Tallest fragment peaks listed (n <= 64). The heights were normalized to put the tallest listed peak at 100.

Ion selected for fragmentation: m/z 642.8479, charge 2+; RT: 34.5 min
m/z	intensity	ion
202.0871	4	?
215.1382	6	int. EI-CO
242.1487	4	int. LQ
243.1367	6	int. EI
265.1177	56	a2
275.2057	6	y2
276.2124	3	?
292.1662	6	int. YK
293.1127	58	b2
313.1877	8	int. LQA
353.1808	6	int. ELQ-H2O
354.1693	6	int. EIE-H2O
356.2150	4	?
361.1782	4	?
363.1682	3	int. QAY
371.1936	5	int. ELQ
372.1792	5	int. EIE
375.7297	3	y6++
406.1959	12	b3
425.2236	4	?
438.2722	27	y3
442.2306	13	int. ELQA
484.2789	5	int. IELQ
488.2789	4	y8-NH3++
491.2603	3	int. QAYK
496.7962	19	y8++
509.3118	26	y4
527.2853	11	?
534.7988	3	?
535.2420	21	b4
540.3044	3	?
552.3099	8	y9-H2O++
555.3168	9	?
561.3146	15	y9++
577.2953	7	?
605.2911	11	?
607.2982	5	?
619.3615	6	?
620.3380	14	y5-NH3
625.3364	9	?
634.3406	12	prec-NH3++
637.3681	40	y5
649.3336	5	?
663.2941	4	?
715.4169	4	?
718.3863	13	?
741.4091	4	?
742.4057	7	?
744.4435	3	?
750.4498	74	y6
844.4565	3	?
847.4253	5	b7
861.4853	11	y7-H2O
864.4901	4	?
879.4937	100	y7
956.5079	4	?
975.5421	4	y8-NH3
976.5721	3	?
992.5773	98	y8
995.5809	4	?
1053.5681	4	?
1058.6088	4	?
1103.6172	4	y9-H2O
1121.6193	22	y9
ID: YEIELQAYKK (0.99)
PTMs: none; Calculated monoisotopic mass: 1283.6762 Da; Mass error: +4.0 ppm; Bonds covered: 8 of 9; From protein: HMG box domain-containing protein (EDS130_LOCUS5862, A0A816BZ54); Location: 73-82; Precursor neutral mass: 1283.681 Da

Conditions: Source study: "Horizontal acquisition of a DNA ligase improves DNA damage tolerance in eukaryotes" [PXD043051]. Source species: Adineta vaga. Sample details: material: whole animal soluble protein extract. Protein digestion was performed with trypsin. Instrument for these spectra: timsTOF Pro.